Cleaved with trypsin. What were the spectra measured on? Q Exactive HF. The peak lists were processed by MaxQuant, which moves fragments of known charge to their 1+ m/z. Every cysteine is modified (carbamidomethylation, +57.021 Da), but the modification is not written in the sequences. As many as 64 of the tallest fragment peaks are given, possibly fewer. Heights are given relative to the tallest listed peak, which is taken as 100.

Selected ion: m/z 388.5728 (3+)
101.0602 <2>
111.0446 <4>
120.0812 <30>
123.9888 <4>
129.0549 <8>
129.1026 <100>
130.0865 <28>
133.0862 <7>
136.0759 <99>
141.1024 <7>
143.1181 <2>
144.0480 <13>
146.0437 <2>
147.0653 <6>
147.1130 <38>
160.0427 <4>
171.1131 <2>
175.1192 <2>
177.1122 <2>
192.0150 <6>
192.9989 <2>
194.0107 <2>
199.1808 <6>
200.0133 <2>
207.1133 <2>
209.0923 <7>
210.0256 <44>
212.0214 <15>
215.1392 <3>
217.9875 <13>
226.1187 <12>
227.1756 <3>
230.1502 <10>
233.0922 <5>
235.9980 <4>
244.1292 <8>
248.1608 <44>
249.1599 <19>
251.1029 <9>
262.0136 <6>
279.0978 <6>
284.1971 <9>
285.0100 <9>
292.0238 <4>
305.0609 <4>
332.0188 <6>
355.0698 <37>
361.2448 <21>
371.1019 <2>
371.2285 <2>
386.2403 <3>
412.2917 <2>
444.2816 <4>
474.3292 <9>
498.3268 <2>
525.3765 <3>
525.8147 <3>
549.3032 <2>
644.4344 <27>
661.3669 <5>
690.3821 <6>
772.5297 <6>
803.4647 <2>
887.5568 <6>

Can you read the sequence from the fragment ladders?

The precursor ion (m/z 388.5728, charge 3+) has a neutral mass of 1162.697 Da.

The y series is read from the C-terminus and starts from water plus a proton (19.018):
y1 147.1130: +128.0952 = K
y2 248.1608: +101.0478 = T
y3 361.2448: +113.0840 = L/I
y4 474.3292: +113.0844 = L/I
y6 644.4344: +170.1052 = a gap that may be A + V, or G + L/I (this step gives no order)
y7 772.5297: +128.0953 = K
y8 887.5568: +115.0271 = D
Mass difference, last y ion to MH+: 276.15 = a gap that may be L/I + Y (this step gives no order)

b ladder as read from the N-terminus, with a proton (1.007) as the base:
b? 690.3821: +689.3748 = a gap of unknown composition
b? 803.4647: +113.0826 = L/I
From the last b ion up to MH+ less water: 342.23 = a gap of unknown composition

Sequence with mass gaps: <276.15>DK<170.1052>LLTK. Read L as L or I.

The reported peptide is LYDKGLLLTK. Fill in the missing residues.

- LY: calculated 276.147, observed 276.15
- GL: calculated 170.106, observed 170.1052
Its calculated mass is 1162.696 Da, and the precursor gives 1162.697.

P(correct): 0.99
Annotated peaks:
129.1026 y(1)-H2O
130.0865 y(1)-NH3
136.0759 immonium Y
143.1181 int(GL-CO)
147.1130 y(1)
171.1131 int(GL)
199.1808 int(LL-CO)
215.1392 int(LT)
227.1756 int(LL)
230.1502 y(2)-H2O
244.1292 int(DK)
248.1608 y(2)
249.1599 a(2)
251.1029 int(YD-CO)
279.0978 int(YD)
284.1971 int(GLL)
361.2448 y(3)
412.2917 int(KGLL)
444.2816 y(8)++
474.3292 y(4)
525.8147 y(9)++
644.4344 y(6)
690.3821 b(6)
772.5297 y(7)
803.4647 b(7)
887.5568 y(8)